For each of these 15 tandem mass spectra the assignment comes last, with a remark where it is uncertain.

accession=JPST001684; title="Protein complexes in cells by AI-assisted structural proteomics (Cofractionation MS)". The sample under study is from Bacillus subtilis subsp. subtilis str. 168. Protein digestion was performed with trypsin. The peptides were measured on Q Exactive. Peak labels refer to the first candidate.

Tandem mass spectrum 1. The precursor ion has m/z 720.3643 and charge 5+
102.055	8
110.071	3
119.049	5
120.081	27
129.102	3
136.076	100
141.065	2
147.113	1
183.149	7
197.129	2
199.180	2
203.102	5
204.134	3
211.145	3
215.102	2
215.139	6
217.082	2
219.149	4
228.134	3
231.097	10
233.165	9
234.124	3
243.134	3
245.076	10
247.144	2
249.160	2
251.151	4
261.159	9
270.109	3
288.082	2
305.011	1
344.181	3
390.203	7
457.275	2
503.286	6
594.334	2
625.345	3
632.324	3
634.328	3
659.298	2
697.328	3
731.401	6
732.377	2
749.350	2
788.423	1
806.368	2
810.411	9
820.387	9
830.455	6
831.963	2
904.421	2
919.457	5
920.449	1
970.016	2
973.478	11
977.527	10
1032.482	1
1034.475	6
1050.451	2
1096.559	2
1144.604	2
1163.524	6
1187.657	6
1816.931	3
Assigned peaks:
- y1, 147.113
- y5, 625.345
- y10, 1144.604
- y1-H2O, 129.102
- b2-H2O, 141.065
- b3-H2O, 270.109
- b6-H2O, 659.298
- imm. E, 102.055
- imm. H, 110.071
- imm. F, 120.081
Proposed peptide: GTEELFVDGDEIELNFQAPVHLSALFTPHLMK (low)

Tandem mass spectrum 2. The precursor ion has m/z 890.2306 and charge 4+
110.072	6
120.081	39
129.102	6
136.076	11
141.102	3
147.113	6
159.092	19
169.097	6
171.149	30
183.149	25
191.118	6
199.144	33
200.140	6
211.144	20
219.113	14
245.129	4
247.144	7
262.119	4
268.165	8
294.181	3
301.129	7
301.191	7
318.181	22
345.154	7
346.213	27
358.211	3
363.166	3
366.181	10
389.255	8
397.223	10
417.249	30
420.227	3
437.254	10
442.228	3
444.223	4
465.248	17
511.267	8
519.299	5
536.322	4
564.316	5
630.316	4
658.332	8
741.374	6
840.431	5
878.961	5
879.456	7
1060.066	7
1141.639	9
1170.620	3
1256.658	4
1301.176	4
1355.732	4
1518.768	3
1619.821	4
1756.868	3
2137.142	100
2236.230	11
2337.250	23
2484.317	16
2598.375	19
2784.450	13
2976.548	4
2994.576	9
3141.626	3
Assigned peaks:
- y1, 147.113
- y2, 294.181
- y10, 1141.639
- y11, 1256.658
- y12, 1355.732
- y13, 1518.768
- y14, 1619.821
- y15, 1756.868
- y15 2+, 878.961
- y19, 2137.142
- y20, 2236.230
- y21, 2337.250
- y22, 2484.317
- y23, 2598.375
- y24, 2784.450
- y26, 2994.576
- y27, 3141.626
- b2, 199.144
- b3, 346.213
- b4, 417.249
- b5, 564.316
- y1-H2O, 129.102
- y19-H2O 2+, 1060.066
- y26-H2O, 2976.548
- a2, 171.149
- a4, 389.255
- a5, 536.322
- int(PA-CO), 141.102
- int(PA), 169.097
- int(PL-CO), 183.149
- int(FA-CO), 191.118
- int(PL), 211.144
- int(FA), 219.113
- int(FP), 245.129
- int(VF), 247.144
- int(NF), 262.119
- int(VPA), 268.165
- int(WN), 301.129
- int(VFA), 318.181
- int(NFT-H2O), 345.154
- int(FPL), 358.211
- int(NFT), 363.166
- int(FAF), 366.181
- int(PLW), 397.223
- int(VFAF), 465.248
- int(PLWN), 511.267
- int(PLWNF), 658.332
- imm. H, 110.072
- imm. F, 120.081
- imm. Y, 136.076
- imm. W, 159.092
- y15 2+ isotope, 879.456
Proposed peptide: VVFAFPLWNFTVPAVLHTYVDYLSRAGVTFK (high)
Modified residues: none | Chemical formula: C175H253N39O41 | Monoisotopic mass: 3556.8911 Da | Protein's organism: Bacillus subtilis

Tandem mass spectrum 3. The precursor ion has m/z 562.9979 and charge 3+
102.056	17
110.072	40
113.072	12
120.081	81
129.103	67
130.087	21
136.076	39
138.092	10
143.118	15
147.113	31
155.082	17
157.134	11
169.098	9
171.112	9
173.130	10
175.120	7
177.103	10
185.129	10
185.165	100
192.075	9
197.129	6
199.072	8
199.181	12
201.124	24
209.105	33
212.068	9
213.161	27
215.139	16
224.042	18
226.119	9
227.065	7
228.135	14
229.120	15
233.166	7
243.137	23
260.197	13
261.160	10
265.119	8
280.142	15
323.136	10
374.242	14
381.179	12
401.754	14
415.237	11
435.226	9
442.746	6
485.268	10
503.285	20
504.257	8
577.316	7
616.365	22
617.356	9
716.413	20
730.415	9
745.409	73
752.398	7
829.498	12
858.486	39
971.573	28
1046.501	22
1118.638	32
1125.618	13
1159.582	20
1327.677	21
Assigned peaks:
- y1, 147.113
- y2, 260.197
- y3, 374.242
- y4, 503.285
- y5, 616.365
- y6, 745.409
- y7, 858.486
- y8, 971.573
- y9, 1118.638
- b2, 213.161
- b6, 716.413
- b7, 829.498
- y1-H2O, 129.103
- y1-NH3, 130.087
- y4-H2O, 485.268
- y4-H2O 2+, 243.137
- a2, 185.165
- int(LN), 228.135
- int(FL-CO), 233.166
- int(FL), 261.160
- int(NNKF), 504.257
- imm. E, 102.056
- imm. F, 120.081
Proposed peptide: VLNNKFLIELENLK (high)
Modified residues: none | Chemical formula: C78H131N19O22 | Monoisotopic mass: 1685.9716 Da | Protein's organism: Bacillus subtilis

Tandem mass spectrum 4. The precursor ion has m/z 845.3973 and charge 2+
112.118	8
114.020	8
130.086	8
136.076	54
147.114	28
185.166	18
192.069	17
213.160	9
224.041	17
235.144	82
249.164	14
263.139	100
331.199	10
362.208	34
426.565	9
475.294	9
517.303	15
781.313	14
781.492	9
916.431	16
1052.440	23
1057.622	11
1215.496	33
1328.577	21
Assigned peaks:
- y1, 147.114
- y4, 517.303
- y8, 1052.440
- y9, 1215.496
- y10, 1328.577
- b2, 263.139
- b3, 362.208
- b4, 475.294
- y1-NH3, 130.086
- a2, 235.144
- int(VL-CO), 185.166
- int(VL), 213.160
- imm. Y, 136.076
Proposed peptide: YVVLYC[+71.0371]DMDQIEK (fairly high)
Protein's organism: Bacillus subtilis

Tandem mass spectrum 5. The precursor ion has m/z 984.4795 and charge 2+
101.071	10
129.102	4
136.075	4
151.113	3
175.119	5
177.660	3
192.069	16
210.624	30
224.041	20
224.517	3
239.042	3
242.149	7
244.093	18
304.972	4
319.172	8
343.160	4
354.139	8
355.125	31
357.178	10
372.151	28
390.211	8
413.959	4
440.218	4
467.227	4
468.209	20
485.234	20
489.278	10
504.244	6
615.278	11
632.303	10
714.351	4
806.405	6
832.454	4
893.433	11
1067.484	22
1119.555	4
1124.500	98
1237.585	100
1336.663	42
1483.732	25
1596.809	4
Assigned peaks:
- y1, 175.119
- y3, 319.172
- y4, 390.211
- y5, 489.278
- y8, 806.405
- y9, 893.433
- y10, 1067.484
- y11, 1124.500
- y12, 1237.585
- y13, 1336.663
- y14, 1483.732
- y15, 1596.809
- b2, 244.093
- b3, 372.151
- b4, 485.234
- b5, 632.303
- b3-H2O, 354.139
- b3-NH3, 355.125
- b4-H2O, 467.227
- b4-NH3, 468.209
- b5-NH3, 615.278
- b6-NH3, 714.351
- a1, 101.071
- int(QL), 242.149
- int(DQL), 357.178
- int(DQLF), 504.244
Proposed peptide: QDQLFVLGC[+71.0371]STSEVAGSR (fairly high)
Protein's organism: Bacillus subtilis

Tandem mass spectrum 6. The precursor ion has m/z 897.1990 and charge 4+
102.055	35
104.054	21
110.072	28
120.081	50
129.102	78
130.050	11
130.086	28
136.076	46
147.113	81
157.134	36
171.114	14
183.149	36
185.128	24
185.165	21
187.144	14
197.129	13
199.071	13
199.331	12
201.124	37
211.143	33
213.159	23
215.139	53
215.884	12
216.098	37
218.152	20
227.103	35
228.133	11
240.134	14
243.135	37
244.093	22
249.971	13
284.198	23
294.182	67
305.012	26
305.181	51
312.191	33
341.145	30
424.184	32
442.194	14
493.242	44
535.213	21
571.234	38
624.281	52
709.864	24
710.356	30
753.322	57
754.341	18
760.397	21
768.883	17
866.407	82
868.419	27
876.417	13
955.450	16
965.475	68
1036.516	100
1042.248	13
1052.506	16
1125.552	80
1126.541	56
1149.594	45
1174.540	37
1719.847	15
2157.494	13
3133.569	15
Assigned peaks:
- y1, 147.113
- y2, 218.152
- y3, 305.181
- y5, 493.242
- y6, 624.281
- y7, 753.322
- y8, 866.407
- y9, 965.475
- y10, 1036.516
- y11, 1149.594
- y16, 1719.847
- b3, 216.098
- b9, 955.450
- b11, 1125.552
- y1-H2O, 129.102
- y1-NH3, 130.086
- y2-NH3, 201.124
- b14-H2O 2+, 709.864
- b14-NH3 2+, 710.356
- b30-NH3, 3133.569
- int(LA-CO), 157.134
- int(IG), 171.114
- int(LP-CO), 183.149
- int(LA), 185.128
- int(VL-CO), 185.165
- int(LT-CO), 187.144
- int(LT-H2O), 197.129
- int(LP), 211.143
- int(VL), 213.159
- int(LT), 215.139
- int(PE), 227.103
- int(EI), 243.135
- int(EN), 244.093
- int(IGL), 284.198
- int(PLT-H2O), 294.182
- int(PLT), 312.191
- int(PEN), 341.145
- int(PENT), 442.194
- int(PENTE), 571.234
- imm. E, 102.055
- imm. M, 104.054
- imm. H, 110.072
- imm. F, 120.081
Proposed peptide: TGGNFNNHIGLPLTVLAM(+15.99)PENTEIAVLEMGMSAK (fairly high)
Modified residues: oxidation on M18 | Chemical formula: C155H253N41O50S3 | Monoisotopic mass: 3584.7677 Da | Protein's organism: Bacillus subtilis

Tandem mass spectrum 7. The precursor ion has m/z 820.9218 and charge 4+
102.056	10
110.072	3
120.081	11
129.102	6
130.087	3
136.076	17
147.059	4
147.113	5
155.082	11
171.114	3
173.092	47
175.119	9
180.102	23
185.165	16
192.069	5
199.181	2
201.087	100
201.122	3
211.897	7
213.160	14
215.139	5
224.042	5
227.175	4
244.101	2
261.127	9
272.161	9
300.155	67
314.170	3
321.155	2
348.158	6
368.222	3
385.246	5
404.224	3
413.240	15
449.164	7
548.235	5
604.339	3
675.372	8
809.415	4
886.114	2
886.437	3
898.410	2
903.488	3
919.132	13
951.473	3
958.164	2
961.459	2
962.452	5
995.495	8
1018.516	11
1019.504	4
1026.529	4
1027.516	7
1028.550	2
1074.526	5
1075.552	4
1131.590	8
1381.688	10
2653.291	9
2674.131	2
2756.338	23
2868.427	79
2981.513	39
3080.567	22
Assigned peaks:
- y1, 175.119
- y8, 1026.529
- y24, 2868.427
- y25, 2981.513
- y26, 3080.567
- b2, 201.087
- b3, 300.155
- b4, 413.240
- y2-NH3, 321.155
- a2, 173.092
- a3, 272.161
- a4, 385.246
- int(GL), 171.114
- int(VL-CO), 185.165
- int(LL-CO), 199.181
- int(SI), 201.122
- int(VL), 213.160
- int(LT), 215.139
- int(LL), 227.175
- imm. E, 102.056
- imm. Y, 136.076
Proposed peptide: AEVLLTNDEAREGLQNMTLRPYESIVYR (low)

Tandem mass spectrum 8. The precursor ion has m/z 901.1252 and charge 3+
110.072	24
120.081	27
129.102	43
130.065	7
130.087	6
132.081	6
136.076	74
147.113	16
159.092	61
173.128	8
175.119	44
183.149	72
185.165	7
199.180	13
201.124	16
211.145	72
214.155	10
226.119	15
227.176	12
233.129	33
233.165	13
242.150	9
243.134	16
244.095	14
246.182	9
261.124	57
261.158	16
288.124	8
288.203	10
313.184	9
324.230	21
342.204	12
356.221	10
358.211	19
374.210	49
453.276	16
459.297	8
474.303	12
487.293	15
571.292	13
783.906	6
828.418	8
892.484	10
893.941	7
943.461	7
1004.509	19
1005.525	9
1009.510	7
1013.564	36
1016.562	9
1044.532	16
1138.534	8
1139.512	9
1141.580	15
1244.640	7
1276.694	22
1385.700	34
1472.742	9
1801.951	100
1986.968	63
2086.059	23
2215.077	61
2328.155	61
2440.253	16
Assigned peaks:
- y1, 175.119
- y2, 288.203
- y4, 474.303
- y8, 1004.509
- y9, 1141.580
- y9 2+, 571.292
- y11, 1385.700
- y12, 1472.742
- y15 2+, 893.941
- y16 2+, 943.461
- y17, 1986.968
- y18, 2086.059
- y19, 2215.077
- y20, 2328.155
- b2, 261.124
- b3, 374.210
- b4, 487.293
- y3-NH3, 358.211
- a2, 233.129
- a4, 459.297
- int(VT-CO), 173.128
- int(PL-CO), 183.149
- int(LI-CO), 199.180
- int(VT), 201.124
- int(PL), 211.145
- int(LI), 227.176
- int(IE), 243.134
- int(DQ), 244.095
- int(PLI), 324.230
- int(IEV), 342.204
- int(LIE), 356.221
- imm. H, 110.072
- imm. F, 120.081
- imm. Y, 136.076
Proposed peptide: YPLIEVTVDQASPFHC[+71.0371]LNEVSIR (fairly high)
Protein's organism: Bacillus subtilis

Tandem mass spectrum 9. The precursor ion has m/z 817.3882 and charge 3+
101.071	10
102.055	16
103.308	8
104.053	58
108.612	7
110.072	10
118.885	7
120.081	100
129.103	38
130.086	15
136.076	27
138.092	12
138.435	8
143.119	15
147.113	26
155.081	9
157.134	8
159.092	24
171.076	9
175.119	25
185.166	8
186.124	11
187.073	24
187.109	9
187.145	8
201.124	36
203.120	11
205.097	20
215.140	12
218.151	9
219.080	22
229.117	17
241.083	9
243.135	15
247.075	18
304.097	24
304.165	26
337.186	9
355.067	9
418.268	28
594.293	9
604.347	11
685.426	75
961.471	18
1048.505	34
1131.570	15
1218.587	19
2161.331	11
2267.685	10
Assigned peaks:
- y1, 147.113
- y2, 218.151
- y4, 418.268
- y7, 685.426
- y11, 1131.570
- b2, 247.075
- b3, 304.097
- y1-H2O, 129.103
- y1-NH3, 130.086
- y2-NH3, 201.124
- a2, 219.080
- imm. E, 102.055
- imm. M, 104.053
Proposed peptide: DMGIALEEAELM(+15.99)GEEMPGLSLAK (fairly high)
Modified residues: oxidation on M12 | Chemical formula: C103H172N24O38S3 | Monoisotopic mass: 2449.1427 Da | Protein's organism: Bacillus subtilis

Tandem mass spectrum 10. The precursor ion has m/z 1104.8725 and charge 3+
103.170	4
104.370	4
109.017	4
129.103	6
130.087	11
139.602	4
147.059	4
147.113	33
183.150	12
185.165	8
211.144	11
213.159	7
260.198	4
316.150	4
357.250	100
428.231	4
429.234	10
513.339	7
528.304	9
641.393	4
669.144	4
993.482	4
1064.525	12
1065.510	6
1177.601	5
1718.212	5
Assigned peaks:
- y1, 147.113
- y2, 260.198
- y3, 357.250
- y5, 513.339
- y9, 993.482
- y10, 1064.525
- y11, 1177.601
- b2, 213.159
- b4, 429.234
- b5, 528.304
- b6, 641.393
- y1-H2O, 129.103
- y1-NH3, 130.087
- a2, 185.165
- int(PI-CO), 183.150
- int(PI), 211.144
- int(VSE), 316.150
Proposed peptide: LVSEVLESNGSTSQASIC[+71.0371]ASTLAM[+15.9949]M[+15.9949]DAGVPIK (fairly high)
Protein's organism: Bacillus subtilis

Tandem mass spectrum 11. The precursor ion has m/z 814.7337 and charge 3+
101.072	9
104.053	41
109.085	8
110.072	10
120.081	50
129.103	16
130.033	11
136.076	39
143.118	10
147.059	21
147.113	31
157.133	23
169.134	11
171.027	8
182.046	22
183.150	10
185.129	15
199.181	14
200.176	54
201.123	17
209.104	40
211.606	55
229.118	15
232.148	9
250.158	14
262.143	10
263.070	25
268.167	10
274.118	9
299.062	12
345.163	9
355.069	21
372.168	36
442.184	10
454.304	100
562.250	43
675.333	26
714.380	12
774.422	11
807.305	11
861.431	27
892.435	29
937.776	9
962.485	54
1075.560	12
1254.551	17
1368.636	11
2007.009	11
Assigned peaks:
- y1, 147.113
- y2, 262.143
- y5, 562.250
- y6, 675.333
- y8, 861.431
- y9, 962.485
- y10, 1075.560
- b2, 209.104
- b3, 372.168
- b7, 892.435
- b10, 1254.551
- y1-H2O, 129.103
- int(YFM), 442.184
- imm. M, 104.053
- imm. H, 110.072
- imm. F, 120.081
- imm. Y, 136.076
Proposed peptide: AHYPLYFMC[+71.0371]GLLTSVIGNEDK (fairly high)
Protein's organism: Bacillus subtilis

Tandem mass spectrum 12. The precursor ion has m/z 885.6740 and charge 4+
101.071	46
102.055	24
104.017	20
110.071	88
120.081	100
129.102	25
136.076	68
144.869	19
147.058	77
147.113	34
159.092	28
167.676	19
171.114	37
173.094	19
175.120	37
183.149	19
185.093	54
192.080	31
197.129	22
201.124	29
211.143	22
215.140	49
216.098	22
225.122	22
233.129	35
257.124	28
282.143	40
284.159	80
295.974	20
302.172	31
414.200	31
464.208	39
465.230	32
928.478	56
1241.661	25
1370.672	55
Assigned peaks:
- y4, 464.208
- y8, 928.478
- y11, 1241.661
- y12, 1370.672
- b3, 302.172
- b4, 465.230
- b2-H2O, 185.093
- b3-H2O, 284.159
- int(TL-H2O), 197.129
- int(TV), 201.124
- int(TL), 215.140
- int(TN), 216.098
- int(QQ), 257.124
- imm. Q, 101.071
- imm. E, 102.055
- imm. H, 110.071
- imm. F, 120.081
- imm. Y, 136.076
Proposed peptide: TTVYIC[+71.0371]ENFAC[+71.0371]QQPTTNIEEAIHTLISSRD (low)

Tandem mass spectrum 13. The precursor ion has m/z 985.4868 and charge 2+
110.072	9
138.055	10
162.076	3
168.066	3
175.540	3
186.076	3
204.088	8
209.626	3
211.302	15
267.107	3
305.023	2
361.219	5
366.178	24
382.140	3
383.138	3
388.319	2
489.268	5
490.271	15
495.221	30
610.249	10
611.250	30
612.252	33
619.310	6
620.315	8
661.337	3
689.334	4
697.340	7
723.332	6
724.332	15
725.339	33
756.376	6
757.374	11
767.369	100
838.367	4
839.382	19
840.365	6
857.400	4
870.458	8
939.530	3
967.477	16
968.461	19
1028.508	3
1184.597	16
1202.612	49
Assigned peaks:
- y8, 968.461
- b6, 689.334
- b11, 1202.612
- b11-H2O, 1184.597
Proposed peptide: NFEQAVSIIAEQFQAM(+15.99)K (low)

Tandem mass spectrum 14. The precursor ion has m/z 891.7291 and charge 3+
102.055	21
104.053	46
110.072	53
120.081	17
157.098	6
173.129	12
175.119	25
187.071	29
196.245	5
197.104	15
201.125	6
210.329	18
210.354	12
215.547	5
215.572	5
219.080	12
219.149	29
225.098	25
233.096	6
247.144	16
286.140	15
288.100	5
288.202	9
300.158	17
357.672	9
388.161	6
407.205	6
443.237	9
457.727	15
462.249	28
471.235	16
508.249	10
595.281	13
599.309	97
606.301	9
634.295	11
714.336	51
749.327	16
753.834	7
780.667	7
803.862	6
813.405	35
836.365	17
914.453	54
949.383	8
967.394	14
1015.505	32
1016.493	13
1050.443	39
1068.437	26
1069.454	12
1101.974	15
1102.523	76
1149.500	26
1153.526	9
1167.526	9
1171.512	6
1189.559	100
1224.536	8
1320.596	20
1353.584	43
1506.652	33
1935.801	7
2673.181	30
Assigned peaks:
- y1, 175.119
- y2, 288.202
- y3, 462.249
- y4, 599.309
- y4 2+, 300.158
- y5, 714.336
- y5 2+, 357.672
- y6, 813.405
- y6 2+, 407.205
- y7, 914.453
- y7 2+, 457.727
- y8, 1015.505
- y8 2+, 508.249
- y9, 1102.523
- y10, 1189.559
- y10 2+, 595.281
- y11, 1320.596
- y13, 1506.652
- y13 2+, 753.834
- y19 2+, 1101.974
- y20 3+, 780.667
- b2, 247.144
- b4, 471.235
- b5, 634.295
- b6, 749.327
- b7, 836.365
- b8, 967.394
- b9, 1068.437
- b10, 1167.526
- b11, 1224.536
- b12, 1353.584
- b8-H2O, 949.383
- b9-H2O, 1050.443
- b10-H2O, 1149.500
- a2, 219.149
- a4, 443.237
- a5, 606.301
- parent, 2673.181
- int(VG), 157.098
- int(TV-CO), 173.129
- int(GE), 187.071
- int(SH-CO), 197.104
- int(TV), 201.125
- int(SM), 219.080
- int(SH), 225.098
- int(MT), 233.096
- int(VGE), 286.140
- int(SHY), 388.161
- imm. E, 102.055
- imm. M, 104.053
- imm. H, 110.072
- imm. F, 120.081
Proposed peptide: VFSHYDSMTVGEMSSTTVDHC[+71.0371]IR (fairly high)
Protein's organism: Bacillus subtilis

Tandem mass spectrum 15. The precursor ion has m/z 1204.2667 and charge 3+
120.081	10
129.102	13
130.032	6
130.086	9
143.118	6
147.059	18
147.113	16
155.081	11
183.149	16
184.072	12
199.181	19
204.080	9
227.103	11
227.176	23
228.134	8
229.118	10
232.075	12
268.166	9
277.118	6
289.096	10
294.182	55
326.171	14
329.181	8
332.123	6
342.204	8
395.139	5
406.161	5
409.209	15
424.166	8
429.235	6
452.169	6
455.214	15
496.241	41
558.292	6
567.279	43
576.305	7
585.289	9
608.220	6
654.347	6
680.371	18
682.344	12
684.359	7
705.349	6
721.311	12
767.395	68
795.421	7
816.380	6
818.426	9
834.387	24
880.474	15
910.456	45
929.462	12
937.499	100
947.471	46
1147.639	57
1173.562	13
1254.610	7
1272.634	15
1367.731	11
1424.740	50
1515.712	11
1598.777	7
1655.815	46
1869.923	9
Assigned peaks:
- y1, 147.113
- y2, 294.182
- y3, 409.209
- y4, 496.241
- y5, 567.279
- y6, 680.371
- y7, 767.395
- y8, 880.474
- y9, 937.499
- y11, 1147.639
- y13, 1367.731
- y13 2+, 684.359
- y14, 1424.740
- y15, 1598.777
- y16, 1655.815
- y18, 1869.923
- b2, 227.176
- b7, 818.426
- b8, 947.471
- b10, 1173.562
- b11, 1272.634
- b14, 1515.712
- y1-H2O, 129.102
- y1-NH3, 130.086
- b8-H2O, 929.462
- b11-H2O, 1254.610
- a2, 199.181
- int(GP), 155.081
- int(GC[+71.0371]-CO), 204.080
- int(EP), 227.103
- int(GGI), 228.134
- int(ID), 229.118
- int(GC[+71.0371]), 232.075
- int(GPI), 268.166
- int(FE), 277.118
- int(GC[+71.0371]G), 289.096
- int(PEV), 326.171
- int(LID), 342.204
- int(C[+71.0371]GY), 395.139
- int(FEE), 406.161
- int(LIDS), 429.235
- int(EPEV), 455.214
- imm. F, 120.081
Proposed peptide: LLIDSFEEPEVEGGILDVGC[+71.0371]GYGPIGLSLASDFK (fairly high)
Protein's organism: Bacillus subtilis